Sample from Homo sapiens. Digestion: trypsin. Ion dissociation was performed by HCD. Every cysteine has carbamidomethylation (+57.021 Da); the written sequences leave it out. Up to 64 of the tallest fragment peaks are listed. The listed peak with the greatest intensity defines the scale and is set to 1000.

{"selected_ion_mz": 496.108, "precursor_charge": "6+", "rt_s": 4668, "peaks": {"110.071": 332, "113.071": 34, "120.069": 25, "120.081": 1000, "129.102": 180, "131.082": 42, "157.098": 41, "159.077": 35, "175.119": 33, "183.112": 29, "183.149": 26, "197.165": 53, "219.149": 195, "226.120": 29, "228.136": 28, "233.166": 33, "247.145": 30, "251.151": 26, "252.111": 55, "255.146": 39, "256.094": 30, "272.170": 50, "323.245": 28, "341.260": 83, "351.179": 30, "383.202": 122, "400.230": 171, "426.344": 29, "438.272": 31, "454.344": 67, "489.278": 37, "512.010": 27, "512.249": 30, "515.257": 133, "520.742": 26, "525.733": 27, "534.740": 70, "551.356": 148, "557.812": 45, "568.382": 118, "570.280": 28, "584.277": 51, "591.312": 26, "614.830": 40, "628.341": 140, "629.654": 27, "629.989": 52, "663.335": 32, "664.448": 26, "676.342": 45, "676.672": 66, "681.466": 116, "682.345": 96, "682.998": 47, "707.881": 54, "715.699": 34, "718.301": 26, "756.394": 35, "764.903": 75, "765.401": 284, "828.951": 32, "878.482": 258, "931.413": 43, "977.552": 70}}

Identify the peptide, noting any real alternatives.
KVLINLFVGTDDKNSVNHVIHIDQPR, probability 99%

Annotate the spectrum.
immonium H (110.071) | immonium F (120.081) | internal-VG-28 (129.102) | internal-GT-28 (131.082) | internal-VG (157.098) | internal-GT (159.077) | y1 (175.119) | internal-FV-28 (219.149) | internal-QP (226.120) | internal-IN (228.136) | internal-FV (247.145) | internal-IH (251.151) | internal-NH (252.111) | y2-17 (255.146) | y2 (272.170) | b3-18 (323.245) | internal-VNH (351.179) | y6(2+) (383.202) | y3 (400.230) | a4 (426.344) | b4 (454.344) | y8(2+) (489.278) | y4 (515.257) | b5-17 (551.356) | y9(2+) (557.812) | b5 (568.382) | y15(3+) (591.312) | y10(2+) (614.830) | y5 (628.341) | y16(3+) (629.654) | y16(3+) iso1 (629.989) | y17(3+) (663.335) | b6 (681.466) | y18(3+) (682.345) | y12(2+) (707.881) | y13-17(2+) (756.394) | y13(2+) (764.903) | y6 (765.401) | y14(2+) (828.951) | y7 (878.482) | y8 (977.552)

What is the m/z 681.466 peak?
The peak at m/z 681.466 is the ion b6, which here means the first 6 residues (KVLINL), charge 1+.

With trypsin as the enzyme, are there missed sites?
2 missed: after K1 and K13.

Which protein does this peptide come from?
Neprilysin (MME, P08473), residues 198 to 223.

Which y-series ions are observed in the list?
y1, y2, y3, y4, y5, y6, y7, y8, y9, y10, y12, y13, y14, y15, y16, y17 and y18.